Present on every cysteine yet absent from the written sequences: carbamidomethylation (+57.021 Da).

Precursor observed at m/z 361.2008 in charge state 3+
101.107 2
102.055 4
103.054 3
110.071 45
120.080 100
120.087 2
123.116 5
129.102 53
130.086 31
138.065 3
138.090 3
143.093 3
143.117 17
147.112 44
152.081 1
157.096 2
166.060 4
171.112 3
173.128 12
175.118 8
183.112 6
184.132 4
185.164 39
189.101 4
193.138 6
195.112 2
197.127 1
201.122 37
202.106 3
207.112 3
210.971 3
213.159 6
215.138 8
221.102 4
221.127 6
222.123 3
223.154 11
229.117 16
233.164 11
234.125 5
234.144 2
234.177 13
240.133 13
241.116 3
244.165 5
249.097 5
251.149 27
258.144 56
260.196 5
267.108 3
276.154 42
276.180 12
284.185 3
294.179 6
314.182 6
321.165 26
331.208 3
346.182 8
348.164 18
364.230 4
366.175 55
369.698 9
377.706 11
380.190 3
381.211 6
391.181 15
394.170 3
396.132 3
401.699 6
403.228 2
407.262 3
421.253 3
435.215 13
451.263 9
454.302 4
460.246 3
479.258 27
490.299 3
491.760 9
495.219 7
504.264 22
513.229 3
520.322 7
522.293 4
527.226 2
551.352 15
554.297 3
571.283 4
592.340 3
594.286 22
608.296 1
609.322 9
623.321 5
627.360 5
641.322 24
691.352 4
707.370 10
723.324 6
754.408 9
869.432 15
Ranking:
1) VIDLHIDEK (confidence 0.99)
Modifications: none
Precursor mass error: -0.9 ppm
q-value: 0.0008
Organism: Dictyostelium discoideum
Neutral mass: 1080.581 Da
Ions assigned: 147.112 (y1), 276.154 (y2), 391.181 (y3), 504.264 (y4), 641.322 (y5), 321.165 (y5²⁺), 754.408 (y6), 377.706 (y6²⁺), 869.432 (y7), 435.215 (y7²⁺), 491.760 (y8²⁺), 213.159 (b2), 129.102 (y1-H2O), 130.086 (y1-NH3), 258.144 (y2-H2O), 185.164 (a2), 364.230 (int(LHI)), 366.175 (int(DLH)), 479.258 (int(IDLH)), 495.219 (int(HIDE)), 101.107 (K immonium), 102.055 (E immonium), 110.071 (H immonium)

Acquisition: The study's record names Dictyostelium discoideum and Salmonella enterica subsp. enterica serovar Typhimurium str. 14028S. The sample: fraction: gel slice 5. Protein cleavage by trypsin. Instrument = Q Exactive; fragmentation = HCD.